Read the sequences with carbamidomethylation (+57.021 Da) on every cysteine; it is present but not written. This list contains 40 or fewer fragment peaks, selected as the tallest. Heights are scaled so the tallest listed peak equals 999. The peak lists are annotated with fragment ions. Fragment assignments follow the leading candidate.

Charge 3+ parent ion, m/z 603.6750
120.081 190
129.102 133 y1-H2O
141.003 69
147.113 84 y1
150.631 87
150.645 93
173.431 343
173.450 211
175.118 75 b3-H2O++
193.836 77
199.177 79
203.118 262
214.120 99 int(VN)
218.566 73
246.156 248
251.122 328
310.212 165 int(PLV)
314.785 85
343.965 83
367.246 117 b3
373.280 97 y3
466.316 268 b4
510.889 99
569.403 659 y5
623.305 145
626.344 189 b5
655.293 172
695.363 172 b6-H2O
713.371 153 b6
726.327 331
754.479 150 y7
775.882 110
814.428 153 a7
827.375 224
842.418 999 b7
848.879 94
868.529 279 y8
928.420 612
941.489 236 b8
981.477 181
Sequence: RPLVCSEVNGQPVLLK
ID confidence: 0.99
Modifications: only the fixed ones; Theoretical neutral mass: 1807.9978 Da; Precursor mass error: +2.9 ppm; Bonds covered: 10 of 15; Source protein: Serine/threonine-protein kinase 31 (Stk31, Q99MW1); Taxon: Mus musculus

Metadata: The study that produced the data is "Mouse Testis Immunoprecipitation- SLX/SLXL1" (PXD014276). Biological source: Mus musculus. Experimental condition: material: testis lysate; treatment: SLX/SLXL1 antibody immunoprecipitation. Protease for the digest: trypsin. Fragmentation was carried out by HCD.